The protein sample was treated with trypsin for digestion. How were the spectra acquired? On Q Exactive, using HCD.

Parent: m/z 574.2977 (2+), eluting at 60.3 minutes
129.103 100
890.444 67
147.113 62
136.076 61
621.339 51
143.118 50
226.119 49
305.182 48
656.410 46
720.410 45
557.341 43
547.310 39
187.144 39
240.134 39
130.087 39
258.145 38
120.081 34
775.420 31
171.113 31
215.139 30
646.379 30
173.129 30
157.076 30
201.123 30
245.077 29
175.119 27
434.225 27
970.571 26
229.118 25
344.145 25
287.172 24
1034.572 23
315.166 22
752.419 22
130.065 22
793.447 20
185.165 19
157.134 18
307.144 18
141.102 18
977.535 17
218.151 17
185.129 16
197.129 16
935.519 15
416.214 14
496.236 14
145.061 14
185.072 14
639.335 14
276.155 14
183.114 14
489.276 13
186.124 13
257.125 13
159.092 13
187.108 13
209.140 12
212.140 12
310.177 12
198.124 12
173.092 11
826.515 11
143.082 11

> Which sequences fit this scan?
GSIDEVIESAK (almost certain, 99%)

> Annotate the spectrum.
y1-H2O+ at 129.10, y8+ at 890.44, y1+ at 147.11, y3+ at 305.18, y5+ at 547.31, b3-H2O+ at 240.13, y1-NH3+ at 130.09, b3+ at 258.15, y7+ at 775.42, y6+ at 646.38, y2-NH3+ at 201.12, y4+ at 434.23, internal-DEV at 344.15, y3-H2O+ at 287.17, y2+ at 218.15, y4-H2O+ at 416.21, b2+ at 145.06
Further peaks fit a co-eluting peptide: IGSGLVTVM[Oxidation]VR, 2+, precursor 574.33. Ions: b2+ at 171.11, y1+ at 175.12, b4+ at 315.17, y5+ at 621.34, y6+ at 720.41, y10+ at 1034.57